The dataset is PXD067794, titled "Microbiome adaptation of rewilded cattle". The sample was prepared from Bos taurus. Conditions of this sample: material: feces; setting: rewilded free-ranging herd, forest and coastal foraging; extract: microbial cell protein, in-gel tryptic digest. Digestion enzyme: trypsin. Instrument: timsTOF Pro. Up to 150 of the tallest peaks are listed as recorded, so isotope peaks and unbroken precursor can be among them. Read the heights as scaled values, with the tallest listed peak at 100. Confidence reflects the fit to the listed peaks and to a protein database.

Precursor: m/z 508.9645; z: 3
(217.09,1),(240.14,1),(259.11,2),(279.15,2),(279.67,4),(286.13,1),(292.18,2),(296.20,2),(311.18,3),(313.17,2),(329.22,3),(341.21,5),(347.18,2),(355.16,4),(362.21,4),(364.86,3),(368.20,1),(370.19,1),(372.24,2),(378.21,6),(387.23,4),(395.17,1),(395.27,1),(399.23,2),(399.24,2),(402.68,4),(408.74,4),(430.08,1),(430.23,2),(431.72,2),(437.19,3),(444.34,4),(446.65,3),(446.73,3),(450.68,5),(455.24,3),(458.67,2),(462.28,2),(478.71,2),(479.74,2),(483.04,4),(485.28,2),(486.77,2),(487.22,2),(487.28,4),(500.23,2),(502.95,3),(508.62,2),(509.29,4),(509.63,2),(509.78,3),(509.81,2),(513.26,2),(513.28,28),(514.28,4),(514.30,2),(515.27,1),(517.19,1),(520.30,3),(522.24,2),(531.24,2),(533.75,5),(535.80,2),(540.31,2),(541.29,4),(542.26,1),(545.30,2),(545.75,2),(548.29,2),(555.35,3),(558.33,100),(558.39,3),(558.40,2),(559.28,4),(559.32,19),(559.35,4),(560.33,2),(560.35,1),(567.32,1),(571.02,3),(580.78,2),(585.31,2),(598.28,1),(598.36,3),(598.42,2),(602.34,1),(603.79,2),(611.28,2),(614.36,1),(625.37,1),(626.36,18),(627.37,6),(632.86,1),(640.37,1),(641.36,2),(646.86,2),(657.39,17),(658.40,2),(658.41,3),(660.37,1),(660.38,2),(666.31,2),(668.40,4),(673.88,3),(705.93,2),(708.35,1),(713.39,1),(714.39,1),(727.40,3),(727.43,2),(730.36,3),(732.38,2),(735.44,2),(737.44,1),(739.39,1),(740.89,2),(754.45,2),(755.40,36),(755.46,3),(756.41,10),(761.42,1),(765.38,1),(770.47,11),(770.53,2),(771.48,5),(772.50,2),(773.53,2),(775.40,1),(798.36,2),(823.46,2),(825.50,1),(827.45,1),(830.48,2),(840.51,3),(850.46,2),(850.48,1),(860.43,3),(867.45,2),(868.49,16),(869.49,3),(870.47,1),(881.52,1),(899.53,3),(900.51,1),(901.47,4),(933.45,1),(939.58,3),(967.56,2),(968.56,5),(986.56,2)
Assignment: RIENLELVPVNTK (prob. 0.99)
Error: +3.0 ppm | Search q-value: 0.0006 | From protein: Villin-1 (VIL1, Q3SZP7) | Protein positions: 404-416 | Observed mass: 1523.872 Da | Specificity: one end was not made by the enzyme | Order not shown by the fragments: R1-E3, P9-V10, N11-K13
Fragment ions: 558.33 y5 | 755.40 b6 | 513.28 b4 | 626.36 b5 | 657.39 y6 | 868.49 b7 | 770.47 y7 | 756.41 b6 M+1 | 378.21 b6²⁺ | 771.48 y7 M+1 | 514.28 b4 M+1 | 362.21 y3 | 541.29 y5-NH3 | 279.67 y5²⁺ | 869.49 b7 M+1 | 899.53 y8 | 502.95 parent-H2O³⁺ | 485.28 a4 | 540.31 y5-H2O | 296.20 int. VPV | 399.24 b3 | 850.46 b7-H2O | 967.56 b8 | 658.40 y6 M+1 | 640.37 y6-NH3 | 881.52 y8-H2O